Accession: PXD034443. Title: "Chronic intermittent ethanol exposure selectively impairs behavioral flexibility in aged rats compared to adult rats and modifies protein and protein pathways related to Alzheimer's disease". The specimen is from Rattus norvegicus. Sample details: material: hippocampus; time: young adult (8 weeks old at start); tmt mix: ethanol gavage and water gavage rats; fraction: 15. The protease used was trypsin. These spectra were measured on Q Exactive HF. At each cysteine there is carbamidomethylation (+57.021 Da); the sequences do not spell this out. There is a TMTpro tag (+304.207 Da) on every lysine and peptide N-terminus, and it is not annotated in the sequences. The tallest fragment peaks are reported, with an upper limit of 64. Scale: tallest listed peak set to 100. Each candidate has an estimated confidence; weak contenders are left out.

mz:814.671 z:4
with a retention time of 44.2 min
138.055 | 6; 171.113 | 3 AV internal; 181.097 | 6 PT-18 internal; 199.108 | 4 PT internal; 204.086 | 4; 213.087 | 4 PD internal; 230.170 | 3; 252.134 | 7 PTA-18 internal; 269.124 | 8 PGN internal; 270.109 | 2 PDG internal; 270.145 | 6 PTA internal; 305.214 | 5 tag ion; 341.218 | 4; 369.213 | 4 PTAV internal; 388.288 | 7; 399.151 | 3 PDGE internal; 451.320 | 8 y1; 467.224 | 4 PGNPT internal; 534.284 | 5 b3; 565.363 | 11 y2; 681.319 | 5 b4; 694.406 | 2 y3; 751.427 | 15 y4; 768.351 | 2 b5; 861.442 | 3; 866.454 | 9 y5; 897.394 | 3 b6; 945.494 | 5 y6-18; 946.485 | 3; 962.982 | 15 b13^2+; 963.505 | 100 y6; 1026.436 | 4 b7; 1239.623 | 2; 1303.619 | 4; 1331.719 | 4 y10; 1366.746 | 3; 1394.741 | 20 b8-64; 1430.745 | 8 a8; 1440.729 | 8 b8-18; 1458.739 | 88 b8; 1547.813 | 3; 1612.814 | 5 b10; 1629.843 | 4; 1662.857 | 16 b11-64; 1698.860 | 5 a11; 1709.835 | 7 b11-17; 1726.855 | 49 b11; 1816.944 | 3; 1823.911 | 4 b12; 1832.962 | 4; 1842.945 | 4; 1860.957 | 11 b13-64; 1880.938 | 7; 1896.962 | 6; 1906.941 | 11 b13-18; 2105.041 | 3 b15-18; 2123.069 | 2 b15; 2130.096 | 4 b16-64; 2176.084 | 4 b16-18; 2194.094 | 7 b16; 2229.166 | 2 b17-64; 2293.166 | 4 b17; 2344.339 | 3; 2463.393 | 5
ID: GGDM(+15.99)SEEKPGNPTPTAVPDGENK, probability 0.99
Mods: oxidation on M4; Theoretical neutral mass: 3254.6547 Da; Explained intensity: 87%; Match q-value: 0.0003; Organism: Rattus norvegicus; Order taken from the database: G1-D3, P9-G10, P14-T15